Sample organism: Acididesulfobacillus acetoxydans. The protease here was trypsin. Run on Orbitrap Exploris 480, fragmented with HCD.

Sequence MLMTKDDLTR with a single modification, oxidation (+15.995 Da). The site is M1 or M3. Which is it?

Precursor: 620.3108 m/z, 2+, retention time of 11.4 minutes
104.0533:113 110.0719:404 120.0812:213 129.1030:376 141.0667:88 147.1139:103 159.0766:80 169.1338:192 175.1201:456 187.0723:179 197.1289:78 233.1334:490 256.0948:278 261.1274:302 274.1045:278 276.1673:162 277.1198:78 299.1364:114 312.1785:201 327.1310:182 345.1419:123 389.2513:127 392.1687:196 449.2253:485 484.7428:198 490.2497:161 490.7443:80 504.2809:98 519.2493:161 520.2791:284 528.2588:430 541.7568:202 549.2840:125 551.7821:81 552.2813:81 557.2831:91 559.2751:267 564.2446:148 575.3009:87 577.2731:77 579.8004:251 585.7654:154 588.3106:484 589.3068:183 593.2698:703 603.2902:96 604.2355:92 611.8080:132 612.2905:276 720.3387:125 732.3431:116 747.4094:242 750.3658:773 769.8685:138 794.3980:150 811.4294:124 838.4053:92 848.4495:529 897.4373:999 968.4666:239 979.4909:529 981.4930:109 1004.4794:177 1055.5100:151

Compatible with b2+ at 261.1274, y8++ at 490.2497 and y8+ at 979.4909: M1. Not compatible: M3. M1 is the site: M[+15.9949]LMTKDDLTR.

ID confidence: very strong, 99%
Ion assignments: imm. M 104.0533, y1+ 175.1201, b2-CH4SO+ 197.1289, a2+ 233.1334, b2+ 261.1274, y2+ 276.1673, y3+ 389.2513, b3+ 392.1687, y8++ 490.2497, y4+ 504.2809, parent-CH4SO++ 588.3106, y6+ 747.4094, y7+ 848.4495, y8+ 979.4909